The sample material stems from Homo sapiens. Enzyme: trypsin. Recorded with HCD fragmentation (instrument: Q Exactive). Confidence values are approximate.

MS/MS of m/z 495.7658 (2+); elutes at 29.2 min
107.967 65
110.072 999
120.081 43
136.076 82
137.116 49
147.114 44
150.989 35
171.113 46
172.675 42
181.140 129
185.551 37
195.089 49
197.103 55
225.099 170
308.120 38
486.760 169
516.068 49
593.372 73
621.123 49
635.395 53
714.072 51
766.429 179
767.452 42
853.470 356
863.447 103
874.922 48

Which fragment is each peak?
immonium H 110.072; y1 181.140; a2 197.103; b2 225.099; precursor-H2O(2+) 486.760; y5 635.395; y6 766.429; y7 853.470

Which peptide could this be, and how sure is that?
HSMNILNR(+6.02) (99%)

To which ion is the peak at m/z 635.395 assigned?
The m/z 635.395 peak is y5, meaning the last 5 residues (NILNR), charge 1+.

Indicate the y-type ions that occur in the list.
y1, y5, y6 and y7.

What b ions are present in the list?
b2.

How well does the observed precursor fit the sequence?
Against the calculated m/z of 495.7659, the error is -0.2 ppm.